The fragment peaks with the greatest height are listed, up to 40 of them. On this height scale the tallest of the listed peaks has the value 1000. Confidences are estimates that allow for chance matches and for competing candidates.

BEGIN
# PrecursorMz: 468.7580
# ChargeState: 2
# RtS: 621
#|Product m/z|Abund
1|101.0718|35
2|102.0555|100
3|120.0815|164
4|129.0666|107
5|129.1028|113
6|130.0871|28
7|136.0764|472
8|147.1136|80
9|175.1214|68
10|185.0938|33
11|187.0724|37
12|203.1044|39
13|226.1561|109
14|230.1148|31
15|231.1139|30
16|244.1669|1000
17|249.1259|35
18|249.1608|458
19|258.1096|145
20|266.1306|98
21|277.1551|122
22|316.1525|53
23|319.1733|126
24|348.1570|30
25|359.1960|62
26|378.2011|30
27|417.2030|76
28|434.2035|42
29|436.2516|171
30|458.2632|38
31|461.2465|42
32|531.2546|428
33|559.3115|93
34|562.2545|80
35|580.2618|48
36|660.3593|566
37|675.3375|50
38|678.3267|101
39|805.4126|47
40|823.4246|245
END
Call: IYTTVDPK, confident
Modifications: none | Precursor error: +5.4 ppm | Matched intensity: 67% | Bonds covered: 7 of 7 | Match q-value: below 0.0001 | Precursor neutral mass: 935.501 Da | Residues whose order the peaks leave open: none
Identified fragments: y1 = 147.1136, y2 = 244.1669, y3 = 359.1960, y4 = 458.2632, y5 = 559.3115, y6 = 660.3593, y7 = 823.4246, b2 = 277.1551, b3 = 378.2011, y1-H2O = 129.1028, y1-NH3 = 130.0871, y2-H2O = 226.1561, y7-H2O = 805.4126, b4-H2O = 461.2465, b6-H2O = 675.3375, a2 = 249.1608, int TT-H2O = 185.0938, int TT = 203.1044, int TVD = 316.1525, int TTVD = 417.2030, imm Y = 136.0764
Another precursor seems to contribute: AGEFPDGSR (2+), giving b2 = 129.0666, y1 = 175.1214, b3 = 258.1096, y3 = 319.1733, y4 = 434.2035, y5 = 531.2546, y6 = 678.3267

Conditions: The sample derives from Acididesulfobacillus acetoxydans. The sample: strain: DSM 29876; material: cells; medium: anoxic basal medium with glycerol and yeast extract; time: mid-exponential phase; treatment: nitrate as electron acceptor (20 mM nitrate). Enzyme: trypsin. The fragmentation method was HCD, and the measurements were made on Orbitrap Exploris 480.